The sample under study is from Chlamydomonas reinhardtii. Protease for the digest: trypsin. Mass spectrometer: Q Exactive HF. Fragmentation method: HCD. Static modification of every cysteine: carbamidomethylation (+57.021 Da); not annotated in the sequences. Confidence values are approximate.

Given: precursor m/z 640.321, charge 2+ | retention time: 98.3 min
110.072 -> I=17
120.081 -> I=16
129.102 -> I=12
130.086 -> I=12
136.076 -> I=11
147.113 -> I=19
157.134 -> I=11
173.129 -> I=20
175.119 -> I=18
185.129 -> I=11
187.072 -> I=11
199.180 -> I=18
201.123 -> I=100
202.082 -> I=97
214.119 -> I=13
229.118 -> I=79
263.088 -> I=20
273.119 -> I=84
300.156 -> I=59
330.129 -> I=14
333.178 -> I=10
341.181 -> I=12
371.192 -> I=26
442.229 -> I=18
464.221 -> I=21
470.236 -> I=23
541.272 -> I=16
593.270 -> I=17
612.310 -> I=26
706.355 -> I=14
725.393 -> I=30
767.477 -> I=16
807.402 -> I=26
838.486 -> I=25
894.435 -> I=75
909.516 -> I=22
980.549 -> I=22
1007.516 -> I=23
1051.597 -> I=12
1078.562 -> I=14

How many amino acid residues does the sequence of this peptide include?
The peptide has 12 residues.

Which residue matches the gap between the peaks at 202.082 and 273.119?
A difference of 71.037 is observed; it matches alanine (A), residue mass 71.037.

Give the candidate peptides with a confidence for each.
SNALSTLEGMTR
Confidence: 99%
Could also be: none found

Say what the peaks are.
* 175.119 = y1
* 202.082 = b2
* 273.119 = b3
* 300.156 = int LEG
* 593.270 = y5
* 706.355 = y6
* 807.402 = y7
* 894.435 = y8
* 1007.516 = y9
* 1078.562 = y10

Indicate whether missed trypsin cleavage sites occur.
None present.

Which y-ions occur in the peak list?
y1, y5, y6, y7, y8, y9 and y10.